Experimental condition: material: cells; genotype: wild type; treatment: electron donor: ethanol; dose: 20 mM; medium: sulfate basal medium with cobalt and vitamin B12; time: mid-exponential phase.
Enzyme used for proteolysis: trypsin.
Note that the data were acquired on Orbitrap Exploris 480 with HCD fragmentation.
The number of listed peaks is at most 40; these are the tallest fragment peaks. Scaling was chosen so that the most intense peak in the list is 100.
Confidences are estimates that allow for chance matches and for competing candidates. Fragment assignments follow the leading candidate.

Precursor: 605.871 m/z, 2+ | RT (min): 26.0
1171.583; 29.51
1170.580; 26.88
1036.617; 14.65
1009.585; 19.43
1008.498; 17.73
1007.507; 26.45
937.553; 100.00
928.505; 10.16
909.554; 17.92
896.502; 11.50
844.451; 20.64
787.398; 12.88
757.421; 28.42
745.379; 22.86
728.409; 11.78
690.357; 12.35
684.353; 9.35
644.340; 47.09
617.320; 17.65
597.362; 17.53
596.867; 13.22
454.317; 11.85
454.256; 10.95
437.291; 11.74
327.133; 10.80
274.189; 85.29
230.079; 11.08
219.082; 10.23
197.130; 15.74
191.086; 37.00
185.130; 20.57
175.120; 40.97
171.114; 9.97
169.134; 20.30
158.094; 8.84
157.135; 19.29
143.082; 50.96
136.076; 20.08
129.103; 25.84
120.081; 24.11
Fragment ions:
mz,ion
175.12,y1 +R
274.19,y2 +V
644.34,y6
757.42,y7 +L
185.13,b2 +AL
454.32,b4 +LR
937.55,b9
1036.62,b10 +V
158.09,y1-NH3
896.50,y8-NH3
1009.59,y9-NH3
437.29,b4-NH3
157.14,a2
909.55,a9
596.87,parent-H2O++
597.36,parent-NH3++
Putative IDs: {"ALLRLPSGEVR": "99%"}
Modified residues: none; Backbone bonds with an ion: 5 of 10; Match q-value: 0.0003; Protein match: Large ribosomal subunit protein uL2 (rplB, A0A4P6HQK7)